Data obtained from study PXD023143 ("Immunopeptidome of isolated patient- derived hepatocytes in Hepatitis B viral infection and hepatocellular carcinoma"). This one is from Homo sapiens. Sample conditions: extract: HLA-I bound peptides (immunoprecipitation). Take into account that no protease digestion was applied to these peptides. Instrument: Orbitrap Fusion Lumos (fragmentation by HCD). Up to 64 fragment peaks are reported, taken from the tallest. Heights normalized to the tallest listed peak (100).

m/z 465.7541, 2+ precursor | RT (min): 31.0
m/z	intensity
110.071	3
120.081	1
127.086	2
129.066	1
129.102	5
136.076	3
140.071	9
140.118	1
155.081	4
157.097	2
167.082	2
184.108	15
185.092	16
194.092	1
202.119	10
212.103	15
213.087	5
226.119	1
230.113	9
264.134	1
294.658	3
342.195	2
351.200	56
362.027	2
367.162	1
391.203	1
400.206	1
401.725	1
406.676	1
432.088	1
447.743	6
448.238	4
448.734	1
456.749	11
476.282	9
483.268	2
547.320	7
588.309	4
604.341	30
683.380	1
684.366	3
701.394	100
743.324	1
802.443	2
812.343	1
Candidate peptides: {"QTPGATRSL": "99%"}
Molecular formula: C38H67N13O14
Share of listed intensity explained: 76%
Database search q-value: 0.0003
Precursor neutral mass: 929.494 Da
Order taken from the database: T6-S8
Peak labels:
PG-CO internal: 127.086
GA internal: 129.066
PG internal: 155.081
a2: 202.119
b2-H2O: 212.103
b2-NH3: 213.087
PGA internal: 226.119
b2: 230.113
y7-H2O 2+: 342.195
y7 2+: 351.200
b4-NH3: 367.162
b8-H2O 2+: 391.203
b8 2+: 400.206
y8 2+: 401.725
precursor-H2O 2+: 456.749
y4: 476.282
PGATR internal: 483.268
y5: 547.320
y6: 604.341
y7-H2O: 683.380
y7-NH3: 684.366
y7: 701.394
y8: 802.443